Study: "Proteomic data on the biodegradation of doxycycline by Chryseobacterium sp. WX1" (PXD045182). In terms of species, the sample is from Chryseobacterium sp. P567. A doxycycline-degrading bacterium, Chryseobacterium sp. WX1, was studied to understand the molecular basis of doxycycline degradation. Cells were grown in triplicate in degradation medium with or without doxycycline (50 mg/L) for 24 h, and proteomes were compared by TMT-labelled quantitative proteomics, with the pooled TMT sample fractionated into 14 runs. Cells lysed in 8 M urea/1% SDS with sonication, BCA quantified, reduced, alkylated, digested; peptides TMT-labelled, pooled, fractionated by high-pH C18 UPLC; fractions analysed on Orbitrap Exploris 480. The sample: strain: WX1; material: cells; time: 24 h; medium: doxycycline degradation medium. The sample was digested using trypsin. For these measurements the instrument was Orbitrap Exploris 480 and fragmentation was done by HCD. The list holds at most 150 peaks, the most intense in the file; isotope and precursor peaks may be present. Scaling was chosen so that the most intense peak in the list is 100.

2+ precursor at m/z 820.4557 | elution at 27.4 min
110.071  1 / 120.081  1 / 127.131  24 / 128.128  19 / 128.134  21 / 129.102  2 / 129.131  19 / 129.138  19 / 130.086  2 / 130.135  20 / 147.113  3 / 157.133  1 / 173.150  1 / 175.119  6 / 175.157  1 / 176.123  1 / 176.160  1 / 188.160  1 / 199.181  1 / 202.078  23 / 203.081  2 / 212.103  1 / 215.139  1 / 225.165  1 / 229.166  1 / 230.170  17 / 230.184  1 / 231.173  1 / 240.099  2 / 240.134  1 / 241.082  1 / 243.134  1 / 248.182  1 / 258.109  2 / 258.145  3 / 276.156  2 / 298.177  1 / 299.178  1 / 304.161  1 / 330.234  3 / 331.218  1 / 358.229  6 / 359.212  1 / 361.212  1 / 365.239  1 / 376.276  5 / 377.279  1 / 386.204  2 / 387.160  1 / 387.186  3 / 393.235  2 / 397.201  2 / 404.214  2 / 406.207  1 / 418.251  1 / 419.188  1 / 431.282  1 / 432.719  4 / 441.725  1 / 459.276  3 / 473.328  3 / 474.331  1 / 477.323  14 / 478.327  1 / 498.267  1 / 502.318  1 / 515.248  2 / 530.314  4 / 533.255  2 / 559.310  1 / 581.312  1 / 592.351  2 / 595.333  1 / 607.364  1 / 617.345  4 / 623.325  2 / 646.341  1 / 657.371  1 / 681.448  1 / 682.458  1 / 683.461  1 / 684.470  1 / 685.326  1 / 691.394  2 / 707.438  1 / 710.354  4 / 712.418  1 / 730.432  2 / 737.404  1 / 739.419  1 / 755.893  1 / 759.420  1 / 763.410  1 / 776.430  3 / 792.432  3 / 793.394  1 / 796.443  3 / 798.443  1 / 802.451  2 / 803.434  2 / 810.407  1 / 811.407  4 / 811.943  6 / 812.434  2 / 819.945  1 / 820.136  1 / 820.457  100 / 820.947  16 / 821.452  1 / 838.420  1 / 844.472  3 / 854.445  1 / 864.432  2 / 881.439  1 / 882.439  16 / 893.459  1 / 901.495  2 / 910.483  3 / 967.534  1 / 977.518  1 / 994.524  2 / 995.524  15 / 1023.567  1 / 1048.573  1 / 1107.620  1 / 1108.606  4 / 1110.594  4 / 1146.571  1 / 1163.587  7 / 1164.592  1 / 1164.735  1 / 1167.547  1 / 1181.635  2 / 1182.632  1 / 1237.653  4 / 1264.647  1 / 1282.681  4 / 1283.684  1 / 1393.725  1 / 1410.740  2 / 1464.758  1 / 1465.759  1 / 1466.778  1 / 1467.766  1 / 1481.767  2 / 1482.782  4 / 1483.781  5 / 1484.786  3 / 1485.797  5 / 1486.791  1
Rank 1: (tmt)-QTASLNGFDTK(tmt)
Confidence: 0.99
Other contenders: none in contention
PTMs: a TMT 6/10/11-plex tag on the N-terminus and a TMT 6/10/11-plex tag on K11
Formula: C66[13C]8H120N16[15N]2O23
Mass error: -0.9 ppm
Matched intensity: 59%
Backbone bonds with an ion: 10 of 10
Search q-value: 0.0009
Peptide ends: one end was not made by the enzyme
Residues whose order the peaks leave open: none
Marked peaks:
- y1 +K(tmt), 376.276
- y2 +T, 477.323
- y3 +D, 592.351
- y4 +F, 739.419
- y5 +G, 796.443
- y6 +N, 910.483
- y7 +L, 1023.567
- y8 +S, 1110.594
- y9 +A, 1181.635
- y10 +T, 1282.681
- b1 +(tmt)-Q, 358.229
- b2 +T, 459.276
- b3 +A, 530.314
- b4 +S, 617.345
- b5 +L, 730.432
- b6 +N, 844.472
- b7 +G, 901.495
- b9 +FD, 1163.587
- b10 +T, 1264.647
- y6-17, 893.459
- b5-18, 712.418
- b9-17, 1146.571
- a1, 330.234
- a2, 431.282
- a3, 502.318
- precursor-17^2+, 811.943
- precursor^2+, 820.457
- int(ASLN), 386.204
- imm. F, 120.081
- cleaved tag, 230.170
- tag reporter, 127.131
- tag reporter, 128.128
- tag reporter, 128.134
- tag reporter, 129.131
- tag reporter, 129.138
- tag reporter, 130.135
- cleaved tag iso1, 231.173
- y1 iso1, 377.279
- y2 iso1, 478.327
- b9 iso1, 1164.592
- y9 iso1, 1182.632
- y10 iso1, 1283.684